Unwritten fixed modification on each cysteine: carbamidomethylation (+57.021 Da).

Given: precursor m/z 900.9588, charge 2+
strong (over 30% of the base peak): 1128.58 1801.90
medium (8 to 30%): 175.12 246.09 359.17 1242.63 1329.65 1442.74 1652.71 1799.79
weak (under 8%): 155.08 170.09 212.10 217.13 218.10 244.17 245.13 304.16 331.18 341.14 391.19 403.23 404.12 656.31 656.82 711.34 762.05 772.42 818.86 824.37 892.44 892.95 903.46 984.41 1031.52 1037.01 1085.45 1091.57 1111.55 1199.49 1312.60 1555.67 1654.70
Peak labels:
175.12  y1
304.16  y2
403.23  y3
772.42  y6
903.46  y7
1031.52  y8
1128.58  y9
1242.63  y10
1329.65  y11
1442.74  y12
246.09  b2
359.17  b3
1111.55  y9-NH3
656.82  y11-NH3^2
656.31  b6-NH3
218.10  a2
331.18  a3
892.44  precursor-NH3^2
212.10  int NP
892.95  precursor-NH3^2 iso1
Candidates:
1. NMILSNPQMQQLVER [0.99]
Modified residues: none; Elemental formula: C75H129N23O24S2; Error: +0.5 ppm; Intensity explained: 47%; Bonds covered: 11 of 14; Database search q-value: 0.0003; Protein: Ubiquitin-like domain-containing protein (NEMVEDRAFT_v1g132153, A7SUC7); Residues: 180-194; Taxon: Nematostella vectensis; Measured neutral mass: 1799.903 Da; Residues whose order the peaks leave open: N1-M2, Q10-L12

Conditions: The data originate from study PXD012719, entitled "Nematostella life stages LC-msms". This one is from Nematostella vectensis. Proteins were cut into peptides with trypsin. Acquisition instrument: Q Exactive. The peak lists were processed by MaxQuant, which moves fragments of known charge to their 1+ m/z.